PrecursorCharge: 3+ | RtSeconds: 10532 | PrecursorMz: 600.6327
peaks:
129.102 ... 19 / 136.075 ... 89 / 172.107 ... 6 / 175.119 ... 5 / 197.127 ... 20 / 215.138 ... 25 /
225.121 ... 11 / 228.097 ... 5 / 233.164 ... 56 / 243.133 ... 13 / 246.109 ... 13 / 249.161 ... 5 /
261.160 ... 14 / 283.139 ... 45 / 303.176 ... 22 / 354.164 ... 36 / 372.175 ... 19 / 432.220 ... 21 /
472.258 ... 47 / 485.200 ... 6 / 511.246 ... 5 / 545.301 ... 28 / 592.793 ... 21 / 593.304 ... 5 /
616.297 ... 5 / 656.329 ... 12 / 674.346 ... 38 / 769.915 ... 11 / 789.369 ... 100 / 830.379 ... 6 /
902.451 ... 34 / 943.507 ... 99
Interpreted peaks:
- y1 +R, 175.119
- y2 +Q, 303.176
- y3 +E, 432.220
- y4 +L, 545.301
- y5 +E, 674.346
- y6 +D, 789.369
- y7 +I, 902.451
- y10++ +PGQ, 592.793
- b2 +EL, 243.133
- b3 +E, 372.175
- b5 +ML, 616.297
- y5-H2O, 656.329
- b2-H2O, 225.121
- b3-H2O, 354.164
- b4-H2O, 485.200
- a2, 215.138
- int. PGQ, 283.139
- int. PGQID, 511.246
Best candidate: ELEMLPGQIDELEQR
ID confidence: near certain, 99%
Mods: none; Elemental formula: C76H126N20O28S; Calculated mass: 1798.8771 Da; Precursor mass error: -0.5 ppm; Share of listed intensity explained: 53%; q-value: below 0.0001; Protein: ATP-binding protein Uup (uup, Q88L06); Location: 581-595; Protein's organism: Pseudomonas putida; Order taken from the database: E1-L2, M4-L5, P6-Q8

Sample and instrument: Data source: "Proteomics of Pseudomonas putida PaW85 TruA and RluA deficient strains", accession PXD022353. Sample source (organism): Pseudomonas putida KT2440. The peptides result from digestion with trypsin. Measurements were performed with LTQ Orbitrap XL as the instrument.